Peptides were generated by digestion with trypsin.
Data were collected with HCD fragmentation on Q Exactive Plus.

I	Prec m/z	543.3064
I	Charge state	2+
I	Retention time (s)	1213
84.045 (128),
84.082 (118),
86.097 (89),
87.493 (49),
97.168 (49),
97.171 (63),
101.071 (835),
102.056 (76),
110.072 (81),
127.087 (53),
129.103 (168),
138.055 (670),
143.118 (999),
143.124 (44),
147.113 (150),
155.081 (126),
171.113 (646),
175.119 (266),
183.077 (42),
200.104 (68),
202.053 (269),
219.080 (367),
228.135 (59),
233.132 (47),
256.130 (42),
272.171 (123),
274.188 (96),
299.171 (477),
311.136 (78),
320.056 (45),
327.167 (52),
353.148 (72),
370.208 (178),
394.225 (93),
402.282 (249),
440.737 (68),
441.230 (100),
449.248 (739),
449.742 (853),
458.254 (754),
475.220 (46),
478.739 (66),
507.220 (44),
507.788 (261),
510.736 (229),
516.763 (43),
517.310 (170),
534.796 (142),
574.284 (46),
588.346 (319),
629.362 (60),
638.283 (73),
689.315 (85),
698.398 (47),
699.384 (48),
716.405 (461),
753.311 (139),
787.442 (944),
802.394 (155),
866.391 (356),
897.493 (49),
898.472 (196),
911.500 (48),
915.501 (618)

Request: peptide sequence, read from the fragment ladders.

The precursor, m/z 543.3064 with charge state 2+, has neutral mass 1084.598 Da.

y ions read from the C-terminal end; the starting point is water plus a proton (19.018):
y1 175.119: +156.101 = R
y2 274.188: +99.069 = V
y3 402.282: +128.094 = K
y4 517.310: +115.028 = D
y5 588.346: +71.036 = A
y6 716.405: +128.059 = Q
y7 787.442: +71.037 = A
y8 915.501: +128.059 = Q
Delta mass, final y ion to intact peptide (MH+): 170.10 = possibly A + V, or G + L/I

Stepping through the b ions from the N-terminus, beginning from a proton (1.007):
b2 171.113: +170.106 = possibly A + V, or G + L/I
b3 299.171: +128.058 = Q
b4 370.208: +71.037 = A
b? 911.500: +541.292 = an unread stretch
Remainder from the last b ion to MH+ minus water: 156.09 = R

What the steps support is (170.106 Da)QAQADKVR; they leave the rest open.

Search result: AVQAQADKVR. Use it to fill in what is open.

The gap of 170.106 is AV, calculated 170.106.
The peptide's calculated mass is 1084.599 Da.

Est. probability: 99%
Annotated peaks:
- immonium Q-NH3, 84.05
- immonium K-NH3, 84.08
- immonium Q, 101.07
- a2+, 143.12
- b2+, 171.11
- y1+, 175.12
- int QA, 200.10
- int VQ, 228.14
- y2+, 274.19
- b3+, 299.17
- b4+, 370.21
- y7++, 394.23
- y3+, 402.28
- y8-H2O++, 449.25
- y8-NH3++, 449.74
- y8++, 458.25
- y9++, 507.79
- y4+, 517.31
- parent-NH3++, 534.80
- y5+, 588.35
- y6-H2O+, 698.40
- y6-NH3+, 699.38
- y6+, 716.41
- y7+, 787.44
- y8-H2O+, 897.49
- y8-NH3+, 898.47
- b9+, 911.50
- y8+, 915.50